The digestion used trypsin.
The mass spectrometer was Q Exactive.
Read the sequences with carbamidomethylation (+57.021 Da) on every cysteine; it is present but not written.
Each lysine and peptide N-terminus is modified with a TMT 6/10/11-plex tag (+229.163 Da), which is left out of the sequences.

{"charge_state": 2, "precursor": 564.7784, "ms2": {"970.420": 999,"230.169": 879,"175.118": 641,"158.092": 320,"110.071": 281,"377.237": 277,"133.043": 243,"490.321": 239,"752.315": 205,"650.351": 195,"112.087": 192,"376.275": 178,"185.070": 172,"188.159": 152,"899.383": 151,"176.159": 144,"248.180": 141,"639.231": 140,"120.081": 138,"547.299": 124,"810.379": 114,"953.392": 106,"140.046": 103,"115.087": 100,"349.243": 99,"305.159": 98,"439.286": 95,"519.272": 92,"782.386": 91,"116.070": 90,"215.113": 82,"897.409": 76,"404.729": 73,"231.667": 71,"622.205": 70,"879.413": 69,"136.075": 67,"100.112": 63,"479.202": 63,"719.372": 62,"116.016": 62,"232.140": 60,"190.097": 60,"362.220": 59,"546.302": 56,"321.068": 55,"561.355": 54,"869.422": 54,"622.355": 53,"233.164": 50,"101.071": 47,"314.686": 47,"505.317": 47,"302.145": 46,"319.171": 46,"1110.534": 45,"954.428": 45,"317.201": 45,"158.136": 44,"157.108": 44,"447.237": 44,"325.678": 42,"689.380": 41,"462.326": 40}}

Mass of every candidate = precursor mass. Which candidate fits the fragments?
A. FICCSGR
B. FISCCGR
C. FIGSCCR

A

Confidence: 0.99
What each peak is: imm R-NH3 112.087; imm F 120.081; imm C(cam) 133.043; y1-H2O 157.108; y1-NH3 158.092; y1 175.118; y2-NH3 215.113; tag ion 230.169; y2 232.140; y3-NH3 302.145; y3 319.171; a1 349.243; b1 377.237; a2 462.326; y4 479.202; b2 490.321; y5-NH3 622.205; a3 622.355; y5 639.231; b3 650.351; y6 752.315; a4 782.386; b4 810.379; a5 869.422; b5 897.409; b6 954.428